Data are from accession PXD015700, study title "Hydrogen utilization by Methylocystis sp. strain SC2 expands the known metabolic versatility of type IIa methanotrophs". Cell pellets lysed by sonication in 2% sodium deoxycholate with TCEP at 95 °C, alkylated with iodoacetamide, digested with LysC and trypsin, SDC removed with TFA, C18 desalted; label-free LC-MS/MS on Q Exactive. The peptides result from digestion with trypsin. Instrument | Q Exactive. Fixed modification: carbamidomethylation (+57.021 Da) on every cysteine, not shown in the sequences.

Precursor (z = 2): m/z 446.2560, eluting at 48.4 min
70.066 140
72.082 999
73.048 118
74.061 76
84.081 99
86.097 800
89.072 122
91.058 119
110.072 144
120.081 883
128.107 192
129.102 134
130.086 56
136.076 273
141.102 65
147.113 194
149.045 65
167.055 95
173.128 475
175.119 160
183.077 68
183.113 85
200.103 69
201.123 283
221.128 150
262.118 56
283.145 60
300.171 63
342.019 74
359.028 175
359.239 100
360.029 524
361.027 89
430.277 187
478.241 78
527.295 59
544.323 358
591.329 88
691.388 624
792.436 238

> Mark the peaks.
72.082,V immonium
74.061,T immonium
86.097,L/I immonium
120.081,F immonium
173.128,a2
175.119,y1
183.113,b2-H2O
201.123,b2
262.118,int. FN
359.239,y3
430.277,y4
527.295,y5-NH3
544.323,y5
691.388,y6
792.436,y7

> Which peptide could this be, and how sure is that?
VTFNAALR, very strong, 99%